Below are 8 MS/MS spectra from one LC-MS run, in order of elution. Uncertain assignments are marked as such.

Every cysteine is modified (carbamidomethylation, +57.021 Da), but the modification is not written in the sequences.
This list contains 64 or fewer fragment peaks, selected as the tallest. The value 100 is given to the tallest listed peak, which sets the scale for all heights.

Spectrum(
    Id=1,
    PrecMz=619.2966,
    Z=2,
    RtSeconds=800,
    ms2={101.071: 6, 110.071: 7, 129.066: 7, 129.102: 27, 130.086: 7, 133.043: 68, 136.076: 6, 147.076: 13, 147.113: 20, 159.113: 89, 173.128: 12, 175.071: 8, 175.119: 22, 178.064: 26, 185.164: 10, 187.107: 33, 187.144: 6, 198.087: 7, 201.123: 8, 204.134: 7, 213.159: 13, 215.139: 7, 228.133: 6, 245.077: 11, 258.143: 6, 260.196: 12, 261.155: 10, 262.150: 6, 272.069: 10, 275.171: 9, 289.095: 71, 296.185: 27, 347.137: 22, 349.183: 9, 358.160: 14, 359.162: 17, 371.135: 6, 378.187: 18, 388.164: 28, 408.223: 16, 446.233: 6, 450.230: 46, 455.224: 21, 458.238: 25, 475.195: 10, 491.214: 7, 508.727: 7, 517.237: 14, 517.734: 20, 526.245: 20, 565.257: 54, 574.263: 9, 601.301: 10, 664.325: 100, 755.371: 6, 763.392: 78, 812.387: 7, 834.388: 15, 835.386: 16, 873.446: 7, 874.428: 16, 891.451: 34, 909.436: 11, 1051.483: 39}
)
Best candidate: SVCQVVDTSSR
Reliability: firm
PTMs: only the fixed ones; Calculated mass: 1236.5769 Da; Mass error: +1.5 ppm; Cleavages seen: 9 of 10
Labelled peaks: immonium Q 101.071; immonium C(cam) 133.043; int. SS-CO 147.076; a2 159.113; int. SS 175.071; y1 175.119; b2 187.107; int. QV 228.133; y2 262.150; int. CQ 289.095; b3 347.137; y3 349.183; int. VCQ 388.164; y8++ 446.233; y4 450.230; b4 475.195; y9-H2O++ 517.237; y9-NH3++ 517.734; y9++ 526.245; y5 565.257; b5 574.263; y6 664.325; y7 763.392; y8-H2O 873.446; y8-NH3 874.428; y8 891.451; y9 1051.483

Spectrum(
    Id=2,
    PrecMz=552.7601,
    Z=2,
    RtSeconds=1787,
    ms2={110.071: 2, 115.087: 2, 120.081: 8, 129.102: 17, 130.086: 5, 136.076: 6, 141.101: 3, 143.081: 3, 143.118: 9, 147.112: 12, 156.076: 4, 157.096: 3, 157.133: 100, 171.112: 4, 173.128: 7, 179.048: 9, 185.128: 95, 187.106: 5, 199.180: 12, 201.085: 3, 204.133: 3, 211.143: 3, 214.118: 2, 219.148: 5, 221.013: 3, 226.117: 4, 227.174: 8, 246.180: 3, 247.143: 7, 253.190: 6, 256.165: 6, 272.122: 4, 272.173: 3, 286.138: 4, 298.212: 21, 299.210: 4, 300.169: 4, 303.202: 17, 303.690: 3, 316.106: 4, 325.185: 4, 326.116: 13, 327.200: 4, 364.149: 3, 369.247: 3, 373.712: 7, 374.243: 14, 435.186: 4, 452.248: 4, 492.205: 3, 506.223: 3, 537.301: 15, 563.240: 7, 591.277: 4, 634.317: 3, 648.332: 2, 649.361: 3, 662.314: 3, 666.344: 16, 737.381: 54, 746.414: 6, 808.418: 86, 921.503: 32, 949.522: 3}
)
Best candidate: unassigned

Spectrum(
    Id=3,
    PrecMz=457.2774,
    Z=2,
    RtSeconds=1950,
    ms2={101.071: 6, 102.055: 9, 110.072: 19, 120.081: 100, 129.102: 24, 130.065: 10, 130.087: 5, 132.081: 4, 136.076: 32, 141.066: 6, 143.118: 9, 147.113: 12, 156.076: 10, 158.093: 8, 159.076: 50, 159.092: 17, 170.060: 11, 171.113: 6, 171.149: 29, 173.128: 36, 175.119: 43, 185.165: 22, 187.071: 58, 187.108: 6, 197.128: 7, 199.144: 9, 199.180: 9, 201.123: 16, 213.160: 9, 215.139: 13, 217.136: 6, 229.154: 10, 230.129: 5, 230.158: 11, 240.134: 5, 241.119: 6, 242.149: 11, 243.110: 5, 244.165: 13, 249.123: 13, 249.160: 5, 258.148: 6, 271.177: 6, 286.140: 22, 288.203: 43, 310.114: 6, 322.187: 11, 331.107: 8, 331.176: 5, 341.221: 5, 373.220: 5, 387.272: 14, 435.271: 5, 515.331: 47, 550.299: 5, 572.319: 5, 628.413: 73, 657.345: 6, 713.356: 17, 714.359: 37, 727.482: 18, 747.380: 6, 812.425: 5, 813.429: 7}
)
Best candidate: DAVLQVLR
Reliability: firm
PTMs: none; Calculated mass: 912.5393 Da; Mass error: +1.1 ppm; Cleavages seen: 6 of 7
Labelled peaks: immonium Q 101.071; y1-NH3 158.093; a2 159.076; y1 175.119; b2 187.071; y2-NH3 271.177; b3 286.140; y2 288.203; int. VLQ 341.221; y3 387.272; y4 515.331; y5 628.413; y6 727.482

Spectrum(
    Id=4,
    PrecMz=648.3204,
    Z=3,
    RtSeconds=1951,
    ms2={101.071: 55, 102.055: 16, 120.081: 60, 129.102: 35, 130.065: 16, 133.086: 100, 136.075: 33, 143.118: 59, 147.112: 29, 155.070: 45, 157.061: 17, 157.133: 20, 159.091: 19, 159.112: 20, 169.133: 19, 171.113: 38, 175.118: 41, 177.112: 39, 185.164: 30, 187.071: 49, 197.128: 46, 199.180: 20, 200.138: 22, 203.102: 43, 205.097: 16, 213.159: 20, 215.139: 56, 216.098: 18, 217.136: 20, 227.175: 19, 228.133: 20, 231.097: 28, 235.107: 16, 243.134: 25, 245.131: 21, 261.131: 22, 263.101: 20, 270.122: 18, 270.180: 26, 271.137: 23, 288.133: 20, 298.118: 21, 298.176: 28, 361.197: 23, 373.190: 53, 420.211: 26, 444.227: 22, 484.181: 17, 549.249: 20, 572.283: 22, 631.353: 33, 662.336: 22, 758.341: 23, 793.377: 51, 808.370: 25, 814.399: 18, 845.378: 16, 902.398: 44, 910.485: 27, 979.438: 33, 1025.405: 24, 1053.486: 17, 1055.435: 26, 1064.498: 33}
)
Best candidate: LTTPVVSGASQGSGEYFSR
Reliability: good
PTMs: none; Calculated mass: 1941.9432 Da; Mass error: -2.0 ppm; Cleavages seen: 6 of 18
Labelled peaks: immonium Q 101.071; immonium E 102.055; immonium F 120.081; immonium Y 136.075; y1 175.118; b2-H2O 197.128; b2 215.139; int. SGA 216.098; b3-H2O 298.176; y4 572.283; y6 758.341; y7 845.378; y8 902.398

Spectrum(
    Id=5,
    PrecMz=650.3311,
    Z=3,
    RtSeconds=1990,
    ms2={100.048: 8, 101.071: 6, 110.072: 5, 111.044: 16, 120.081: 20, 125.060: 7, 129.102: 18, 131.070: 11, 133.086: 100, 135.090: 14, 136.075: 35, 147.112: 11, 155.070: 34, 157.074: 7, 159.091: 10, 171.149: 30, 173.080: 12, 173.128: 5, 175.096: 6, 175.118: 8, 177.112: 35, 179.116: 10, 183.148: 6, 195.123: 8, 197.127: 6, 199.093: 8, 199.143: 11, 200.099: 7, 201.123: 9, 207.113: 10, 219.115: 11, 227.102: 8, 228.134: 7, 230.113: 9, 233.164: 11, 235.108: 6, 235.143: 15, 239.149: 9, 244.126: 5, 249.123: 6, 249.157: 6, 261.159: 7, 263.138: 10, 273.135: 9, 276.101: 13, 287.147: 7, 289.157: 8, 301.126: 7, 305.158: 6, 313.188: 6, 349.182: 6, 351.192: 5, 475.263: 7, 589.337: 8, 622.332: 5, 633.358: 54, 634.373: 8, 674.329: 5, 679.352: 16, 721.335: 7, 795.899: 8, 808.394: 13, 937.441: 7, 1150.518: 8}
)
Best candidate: VVNWSLVTNGETEEDKK isolated at M+1
Reliability: speculative
Labelled peaks: y1-H2O 129.102; y1 147.112; immonium W 159.091; a2 171.149; b2 199.143; b3 313.188; y10 1150.518

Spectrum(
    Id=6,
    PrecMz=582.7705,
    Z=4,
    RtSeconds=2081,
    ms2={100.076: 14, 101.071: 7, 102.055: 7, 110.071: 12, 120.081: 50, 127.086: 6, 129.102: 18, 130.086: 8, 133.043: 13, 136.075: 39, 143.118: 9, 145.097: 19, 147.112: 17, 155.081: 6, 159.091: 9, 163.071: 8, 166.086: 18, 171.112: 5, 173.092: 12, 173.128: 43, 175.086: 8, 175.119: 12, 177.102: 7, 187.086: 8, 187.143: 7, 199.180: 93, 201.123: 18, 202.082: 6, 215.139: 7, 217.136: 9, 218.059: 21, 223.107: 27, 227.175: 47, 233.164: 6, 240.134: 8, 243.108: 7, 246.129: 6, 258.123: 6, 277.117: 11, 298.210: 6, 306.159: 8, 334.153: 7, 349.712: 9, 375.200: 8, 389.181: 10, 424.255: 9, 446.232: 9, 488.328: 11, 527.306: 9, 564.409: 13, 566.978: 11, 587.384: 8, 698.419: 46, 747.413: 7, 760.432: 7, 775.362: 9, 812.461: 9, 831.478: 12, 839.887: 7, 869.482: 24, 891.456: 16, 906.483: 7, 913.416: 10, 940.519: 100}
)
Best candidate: ATGCIFEYDDKHPEGSGIGFK
Reliability: good
PTMs: only the fixed ones; Calculated mass: 2327.0528 Da; Mass error: +0.0 ppm; Cleavages seen: 6 of 20; From protein: Trifunctional UDP-glucose 4,6-dehydratase/UDP-4-keto-6-deoxy-D-glucose 3,5-epimerase/UDP-4-keto-L-rhamnose-reductase RHM1 (RHM1, Q9SYM5)
Labelled peaks: immonium E 102.055; immonium H 110.071; immonium F 120.081; y1-H2O 129.102; y1-NH3 130.086; immonium C(cam) 133.043; immonium Y 136.075; a2 145.097; y1 147.112; b2-H2O 155.081; b2 173.092; int. GSG 202.082; int. GIGF 375.200; y9++ 446.232; y14++ 775.362; y15++ 839.887; y9 891.456; y16++ 913.416

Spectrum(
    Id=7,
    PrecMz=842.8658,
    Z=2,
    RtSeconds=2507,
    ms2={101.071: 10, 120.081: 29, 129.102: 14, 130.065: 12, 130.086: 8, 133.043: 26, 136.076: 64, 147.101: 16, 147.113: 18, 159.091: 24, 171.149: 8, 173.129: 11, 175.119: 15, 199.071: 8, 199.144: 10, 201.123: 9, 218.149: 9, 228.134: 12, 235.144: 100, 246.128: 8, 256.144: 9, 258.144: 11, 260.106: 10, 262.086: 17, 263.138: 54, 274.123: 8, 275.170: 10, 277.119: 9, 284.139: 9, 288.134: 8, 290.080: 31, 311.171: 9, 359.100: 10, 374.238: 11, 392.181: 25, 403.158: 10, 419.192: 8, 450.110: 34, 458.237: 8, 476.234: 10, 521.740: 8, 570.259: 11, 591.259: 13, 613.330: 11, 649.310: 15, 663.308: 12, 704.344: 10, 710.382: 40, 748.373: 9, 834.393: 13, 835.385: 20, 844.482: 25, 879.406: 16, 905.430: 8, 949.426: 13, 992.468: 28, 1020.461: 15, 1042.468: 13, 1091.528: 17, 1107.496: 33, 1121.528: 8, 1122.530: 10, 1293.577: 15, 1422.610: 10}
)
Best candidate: CECLEIMCDVVQK isolated at M+1
Reliability: firm
PTMs: only the fixed ones; Calculated mass: 1682.7136 Da; Cleavages seen: 8 of 12
Labelled peaks: immonium Q 101.071; y1-H2O 129.102; y1-NH3 130.086; a1 133.043; y1 147.113; y2-NH3 258.144; a2 262.086; y2 275.170; b2 290.080; y3 374.238; b3 450.110; y6 748.373; y7 879.406; y9 1121.528; y9 iso1 1122.530

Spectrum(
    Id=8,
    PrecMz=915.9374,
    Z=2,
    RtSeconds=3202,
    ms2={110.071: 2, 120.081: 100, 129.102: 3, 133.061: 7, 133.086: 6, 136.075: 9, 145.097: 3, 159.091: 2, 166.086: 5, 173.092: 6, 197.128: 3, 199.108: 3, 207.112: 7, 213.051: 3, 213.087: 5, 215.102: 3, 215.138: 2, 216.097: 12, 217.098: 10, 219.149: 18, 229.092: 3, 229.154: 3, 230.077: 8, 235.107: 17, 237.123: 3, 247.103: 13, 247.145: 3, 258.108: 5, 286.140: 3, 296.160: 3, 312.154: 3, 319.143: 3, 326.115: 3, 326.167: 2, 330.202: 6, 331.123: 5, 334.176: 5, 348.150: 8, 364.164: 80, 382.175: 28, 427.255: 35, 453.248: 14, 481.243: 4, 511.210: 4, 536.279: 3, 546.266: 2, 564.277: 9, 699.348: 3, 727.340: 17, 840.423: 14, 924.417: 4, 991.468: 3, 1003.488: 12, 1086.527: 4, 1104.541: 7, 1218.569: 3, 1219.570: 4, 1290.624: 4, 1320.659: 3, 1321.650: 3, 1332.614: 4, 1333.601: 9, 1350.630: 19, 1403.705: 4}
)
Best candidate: FSFVPDLTHYLYTNN
Reliability: firm
PTMs: none; Calculated mass: 1829.8625 Da; Mass error: -1.2 ppm; Cleavages seen: 8 of 14; From protein: Clathrin heavy chain 2 (CHC2, Q0WLB5)
Labelled peaks: immonium H 110.071; immonium F 120.081; y1 133.061; immonium Y 136.075; int. VP 197.128; a2 207.112; int. PD 213.087; int. LT 215.138; int. TN 216.097; b2-H2O 217.098; int. FV-CO 219.149; y2-H2O 229.092; y2-NH3 230.077; b2 235.107; y2 247.103; int. FV 247.145; int. VPD 312.154; y3-NH3 331.123; int. SFV 334.176; y3 348.150; b3-H2O 364.164; b3 382.175; a4 453.248; b4 481.243; y4 511.210; int. PDLTH 564.277; int. PDLTHY 727.340; y7 924.417; b11 1320.659; y11-H2O 1332.614; y11-NH3 1333.601; y11 1350.630

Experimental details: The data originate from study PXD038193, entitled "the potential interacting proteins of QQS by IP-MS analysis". The sample analysed here came from Arabidopsis thaliana. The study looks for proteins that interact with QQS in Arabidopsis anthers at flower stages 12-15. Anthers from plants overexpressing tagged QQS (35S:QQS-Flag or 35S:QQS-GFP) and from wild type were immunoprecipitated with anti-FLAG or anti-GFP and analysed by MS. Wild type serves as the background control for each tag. Sample details: material: anthers; time: flower stage 12-15; genotype: QQS overexpression (35S:QQS-Flag); extract: anti-FLAG immunoprecipitation. The proteins were cleaved with trypsin. MS instrument: LTQ | fragmentation: HCD.